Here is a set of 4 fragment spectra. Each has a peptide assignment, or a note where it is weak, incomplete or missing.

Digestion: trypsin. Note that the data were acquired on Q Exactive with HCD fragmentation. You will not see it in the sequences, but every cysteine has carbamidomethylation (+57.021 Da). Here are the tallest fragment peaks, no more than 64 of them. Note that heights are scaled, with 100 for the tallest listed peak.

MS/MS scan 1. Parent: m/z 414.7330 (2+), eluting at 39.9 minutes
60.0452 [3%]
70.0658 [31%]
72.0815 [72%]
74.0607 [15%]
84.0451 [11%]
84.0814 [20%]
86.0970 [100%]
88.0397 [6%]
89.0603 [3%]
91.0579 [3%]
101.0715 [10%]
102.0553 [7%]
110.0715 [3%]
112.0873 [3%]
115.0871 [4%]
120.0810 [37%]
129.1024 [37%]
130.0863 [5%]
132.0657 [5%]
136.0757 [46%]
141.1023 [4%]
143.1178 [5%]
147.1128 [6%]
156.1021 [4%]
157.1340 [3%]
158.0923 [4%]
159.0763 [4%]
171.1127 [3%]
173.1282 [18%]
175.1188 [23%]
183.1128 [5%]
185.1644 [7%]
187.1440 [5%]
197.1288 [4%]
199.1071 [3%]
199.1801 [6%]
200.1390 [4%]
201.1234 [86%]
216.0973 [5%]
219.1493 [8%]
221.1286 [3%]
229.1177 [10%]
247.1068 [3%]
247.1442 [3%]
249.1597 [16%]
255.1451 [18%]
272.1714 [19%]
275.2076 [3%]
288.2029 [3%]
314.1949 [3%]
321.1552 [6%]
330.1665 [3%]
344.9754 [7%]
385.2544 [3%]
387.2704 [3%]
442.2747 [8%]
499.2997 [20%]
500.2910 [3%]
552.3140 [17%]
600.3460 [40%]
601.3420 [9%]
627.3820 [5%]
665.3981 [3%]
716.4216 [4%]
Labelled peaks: y1 175.1188; y2 272.1714; y3 385.2544; y4 442.2747; y5 499.2997; y6 600.3460; b2 229.1177; b3 330.1665; y1-NH3 158.0923; y2-NH3 255.1451; a1 88.0397; a2 201.1234; int. GL-CO 143.1178; int. TG 159.0763; int. GL 171.1127; int. TGG 216.0973; immonium P 70.0658; immonium T 74.0607; immonium L/I 86.0970; immonium R-NH3 112.0873
Call: DITGGLPR 0.90
PTMs: none | Formula: C35H61N11O12 | Mass error: +1.6 ppm | Backbone bonds with an ion: 6 of 7 | Precursor neutral mass: 827.451 Da

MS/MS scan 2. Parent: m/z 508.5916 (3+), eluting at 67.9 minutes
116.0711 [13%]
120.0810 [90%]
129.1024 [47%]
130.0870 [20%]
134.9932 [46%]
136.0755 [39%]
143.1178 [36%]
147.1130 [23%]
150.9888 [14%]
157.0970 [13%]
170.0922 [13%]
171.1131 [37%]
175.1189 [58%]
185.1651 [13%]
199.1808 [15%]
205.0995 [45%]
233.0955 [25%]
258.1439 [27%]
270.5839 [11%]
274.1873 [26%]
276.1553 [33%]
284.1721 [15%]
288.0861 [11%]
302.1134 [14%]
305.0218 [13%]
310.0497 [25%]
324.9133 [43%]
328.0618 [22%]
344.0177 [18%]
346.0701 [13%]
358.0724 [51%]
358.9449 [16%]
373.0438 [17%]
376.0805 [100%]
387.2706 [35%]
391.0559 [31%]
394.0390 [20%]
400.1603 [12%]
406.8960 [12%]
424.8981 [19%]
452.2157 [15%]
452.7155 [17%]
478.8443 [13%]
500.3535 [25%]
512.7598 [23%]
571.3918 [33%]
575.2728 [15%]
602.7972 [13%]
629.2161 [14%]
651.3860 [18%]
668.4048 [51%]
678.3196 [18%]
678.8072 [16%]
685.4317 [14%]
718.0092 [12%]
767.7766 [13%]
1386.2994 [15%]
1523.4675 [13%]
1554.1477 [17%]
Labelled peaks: no ion series assigned
Call: no reliable match
Precursor neutral mass: 1522.753 Da

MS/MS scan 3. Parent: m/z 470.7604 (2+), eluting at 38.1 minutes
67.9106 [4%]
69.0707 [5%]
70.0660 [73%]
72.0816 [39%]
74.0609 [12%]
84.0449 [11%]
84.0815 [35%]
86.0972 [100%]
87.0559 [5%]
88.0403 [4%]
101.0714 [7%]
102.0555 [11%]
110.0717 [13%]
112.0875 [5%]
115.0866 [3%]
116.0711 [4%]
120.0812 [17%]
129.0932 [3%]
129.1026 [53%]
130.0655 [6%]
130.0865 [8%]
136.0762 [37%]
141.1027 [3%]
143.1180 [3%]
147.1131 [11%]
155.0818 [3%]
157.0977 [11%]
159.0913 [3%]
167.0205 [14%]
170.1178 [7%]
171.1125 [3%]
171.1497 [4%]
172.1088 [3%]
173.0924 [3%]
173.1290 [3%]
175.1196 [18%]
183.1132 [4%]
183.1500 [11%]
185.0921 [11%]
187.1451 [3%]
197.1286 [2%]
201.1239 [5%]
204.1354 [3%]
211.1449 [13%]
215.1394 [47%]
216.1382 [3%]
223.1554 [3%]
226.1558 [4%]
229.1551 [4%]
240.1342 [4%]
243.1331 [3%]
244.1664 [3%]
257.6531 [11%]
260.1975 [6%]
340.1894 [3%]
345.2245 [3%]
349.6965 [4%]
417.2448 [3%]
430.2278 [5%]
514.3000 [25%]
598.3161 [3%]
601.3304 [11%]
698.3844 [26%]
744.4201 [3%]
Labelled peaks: no ion series assigned
Call: unknown
Precursor neutral mass: 939.506 Da

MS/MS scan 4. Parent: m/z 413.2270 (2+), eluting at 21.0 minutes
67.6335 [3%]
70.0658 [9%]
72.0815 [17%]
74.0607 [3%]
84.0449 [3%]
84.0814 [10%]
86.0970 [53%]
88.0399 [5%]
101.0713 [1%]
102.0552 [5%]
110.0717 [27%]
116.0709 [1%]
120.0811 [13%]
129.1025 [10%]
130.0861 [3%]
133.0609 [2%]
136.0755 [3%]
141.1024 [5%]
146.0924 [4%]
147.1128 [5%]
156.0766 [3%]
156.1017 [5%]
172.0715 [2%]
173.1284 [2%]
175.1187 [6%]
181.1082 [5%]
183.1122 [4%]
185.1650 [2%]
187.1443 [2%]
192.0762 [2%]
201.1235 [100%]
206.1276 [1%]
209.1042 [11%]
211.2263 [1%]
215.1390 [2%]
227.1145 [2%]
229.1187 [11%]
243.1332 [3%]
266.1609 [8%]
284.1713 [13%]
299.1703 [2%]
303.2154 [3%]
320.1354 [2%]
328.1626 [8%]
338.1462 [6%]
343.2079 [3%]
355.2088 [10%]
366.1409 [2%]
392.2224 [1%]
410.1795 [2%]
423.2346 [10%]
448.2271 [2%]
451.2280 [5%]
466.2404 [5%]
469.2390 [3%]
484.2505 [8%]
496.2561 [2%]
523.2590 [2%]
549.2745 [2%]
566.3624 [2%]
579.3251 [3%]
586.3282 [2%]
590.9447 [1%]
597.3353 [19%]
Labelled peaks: y1 147.1128; y2 284.1713; y3 355.2088; y4 484.2505; y5 597.3353; y5++ 299.1703; b2 229.1187; y1-H2O 129.1025; y1-NH3 130.0861; y2-H2O 266.1609; y4-H2O 466.2404; y5-H2O 579.3251; a1 88.0399; a2 201.1235; int. AH-CO 181.1082; int. AH 209.1042; int. LE-CO 215.1390; int. LE 243.1332; int. EAH-H2O 320.1354; int. EAH 338.1462; int. LEAH 451.2280; immonium E-H2O 84.0449; immonium K-NH3 84.0814; immonium L/I 86.0970; immonium E 102.0552; immonium H 110.0717
Call: DILEAHK 0.80 / something else 0.20
Precursor neutral mass: 824.439 Da